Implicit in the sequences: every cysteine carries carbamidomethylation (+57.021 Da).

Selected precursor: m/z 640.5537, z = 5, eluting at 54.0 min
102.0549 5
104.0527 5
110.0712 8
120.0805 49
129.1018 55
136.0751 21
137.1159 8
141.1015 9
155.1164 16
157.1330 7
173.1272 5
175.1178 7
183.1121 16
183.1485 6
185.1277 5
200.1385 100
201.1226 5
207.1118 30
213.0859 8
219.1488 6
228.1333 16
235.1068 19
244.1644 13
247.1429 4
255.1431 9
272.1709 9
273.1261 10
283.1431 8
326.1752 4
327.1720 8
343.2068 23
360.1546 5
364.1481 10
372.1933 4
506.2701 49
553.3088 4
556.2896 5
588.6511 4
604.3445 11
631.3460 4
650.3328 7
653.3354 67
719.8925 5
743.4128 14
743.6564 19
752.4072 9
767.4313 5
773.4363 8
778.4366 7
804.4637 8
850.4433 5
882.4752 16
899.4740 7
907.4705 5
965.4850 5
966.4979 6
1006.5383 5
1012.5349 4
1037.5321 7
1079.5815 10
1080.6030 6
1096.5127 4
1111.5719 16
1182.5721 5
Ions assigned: y1 (175.1178), y2 (272.1709), y3 (343.2068), y4 (506.2701), y5 (653.3354), y5++ (327.1720), y6 (752.4072), y7 (899.4740), y12++ (719.8925), y15++ (882.4752), y15+++ (588.6511), y16+++ (631.3460), b2 (228.1333), y2-NH3 (255.1431), a2 (200.1385), IS-CO internal (173.1272), IS-H2O internal (183.1121), IS internal (201.1226), SF-CO internal (207.1118), PD internal (213.0859), FV-CO internal (219.1488), SF internal (235.1068), FV internal (247.1429), PDF internal (360.1546), imm(F) (120.0805), imm(Y) (136.0751)
Putative peptide: NISFNDKKFVIKPIDKKAPDFVFYAPR via the M+1 peak [75%]; alternatively NISFN(deam)DKKFVIKPIDKKAPDFVFYAPR [15%]
The 1 Da shift has two readings: isotope or deamidation.
Neutral mass: 3197.732 Da (M+1 peak)

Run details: Sampled organism(s): Homo sapiens. Conditions of this sample: material: cell lysate; method: SILAC, Q Exactive; silac pair: MCF-10A vs MCF-7. Proteins were subjected to digestion with trypsin. Fragmented using HCD.